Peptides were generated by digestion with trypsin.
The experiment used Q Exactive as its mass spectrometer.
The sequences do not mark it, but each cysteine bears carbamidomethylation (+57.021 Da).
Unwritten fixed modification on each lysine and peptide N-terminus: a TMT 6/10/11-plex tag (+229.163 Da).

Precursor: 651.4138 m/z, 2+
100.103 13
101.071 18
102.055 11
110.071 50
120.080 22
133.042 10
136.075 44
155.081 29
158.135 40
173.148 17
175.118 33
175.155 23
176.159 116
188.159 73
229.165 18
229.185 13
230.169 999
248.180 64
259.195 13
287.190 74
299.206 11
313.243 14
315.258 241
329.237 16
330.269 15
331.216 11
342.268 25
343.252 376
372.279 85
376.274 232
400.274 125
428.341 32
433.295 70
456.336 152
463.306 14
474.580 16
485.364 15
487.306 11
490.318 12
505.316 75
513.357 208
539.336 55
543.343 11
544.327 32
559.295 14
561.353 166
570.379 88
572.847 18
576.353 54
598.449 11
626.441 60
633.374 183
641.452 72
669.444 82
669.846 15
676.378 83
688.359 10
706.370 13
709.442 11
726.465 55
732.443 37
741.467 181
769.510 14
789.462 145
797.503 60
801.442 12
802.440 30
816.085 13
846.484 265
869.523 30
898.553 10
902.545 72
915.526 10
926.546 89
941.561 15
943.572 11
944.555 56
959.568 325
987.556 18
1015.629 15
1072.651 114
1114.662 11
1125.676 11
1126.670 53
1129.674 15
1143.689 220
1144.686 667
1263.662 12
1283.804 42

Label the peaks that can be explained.
y1 +K (376.274), y2 +E (505.316), y3 +A (576.353), y4 +G (633.374), y5 +V (732.443), y6 +G (789.462), y7 +G (846.484), y8 +L (959.568), b1 +I (343.252), b2 +L (456.336), b3 +G (513.357), b4 +G (570.379), b5 +V (669.444), b6 +G (726.465), b7 +A (797.503), b8 +E (926.546), y2-H2O (487.306), y8-H2O (941.561), a1 (315.258), a2 (428.341), a3 (485.364), a5 (641.452), a7 (769.510), a8 (898.553), imm. E (102.055), tag ion (230.169)

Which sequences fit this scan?
ILGGVGAEK (99%)

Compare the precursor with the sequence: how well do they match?
Theoretical m/z = 651.4133, thus error = +0.8 ppm.